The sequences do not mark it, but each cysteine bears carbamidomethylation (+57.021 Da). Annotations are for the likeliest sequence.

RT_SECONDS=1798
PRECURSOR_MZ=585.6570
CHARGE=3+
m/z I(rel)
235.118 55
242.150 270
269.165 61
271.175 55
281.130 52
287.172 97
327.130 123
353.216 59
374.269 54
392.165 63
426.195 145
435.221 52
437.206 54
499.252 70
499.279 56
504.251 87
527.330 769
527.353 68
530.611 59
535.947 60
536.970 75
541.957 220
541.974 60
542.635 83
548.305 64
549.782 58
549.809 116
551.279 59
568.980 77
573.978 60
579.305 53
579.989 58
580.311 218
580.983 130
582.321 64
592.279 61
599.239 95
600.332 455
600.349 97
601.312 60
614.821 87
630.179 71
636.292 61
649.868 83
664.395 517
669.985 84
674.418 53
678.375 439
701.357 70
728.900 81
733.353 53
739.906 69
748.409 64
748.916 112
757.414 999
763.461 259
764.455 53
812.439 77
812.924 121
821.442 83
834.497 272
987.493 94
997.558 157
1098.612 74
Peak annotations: y5 = 527.330; y6 +H = 664.395; y7 +V = 763.461; y8 +A = 834.497; y9 +Y = 997.558; y9++ = 499.279; y10 +T = 1098.612; y10++ = 549.809; y11++ +T = 600.332; y12++ +V = 649.868; y13++ +G = 678.375; y14++ +T = 728.900; y15++ +G = 757.414; y16++ +Q = 821.442; b2 +LQ = 242.150; b12++ = 614.821; y15-H2O++ = 748.409; y16-H2O++ = 812.439; y16-NH3++ = 812.924; a3 = 271.175; precursor-NH3+++ = 579.989; internal-HP = 235.118; internal-PGVV = 353.216; internal-TTYA = 437.206; y15-H2O++ isotope = 748.916
Candidate peptides:
1. LQGTGVTTYAVHPGVVR | firm, 99%
Mods: none; Mass error: +0.9 ppm; Bond coverage: 12 of 16; Protein match: Retinol dehydrogenase 12 (RDH12, Q96NR8); Protein positions: 218-234; Observed mass: 1753.949 Da; Residues whose order the peaks leave open: P13-R17

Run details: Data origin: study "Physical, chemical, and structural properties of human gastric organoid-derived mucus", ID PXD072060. Species listed for the study: Homo sapiens and Sus scrofa domesticus. Mucus proteins digested with S-Trap; nanoLC on a μPAC column (water/80% acetonitrile, 0.1% formic acid, 95 min gradient) with a Vanquish Neo coupled to a timsTOF Pro in PASEF mode. Digestion was done with trypsin. Measurements were performed with Bruker Daltonics timsTOF series as the instrument.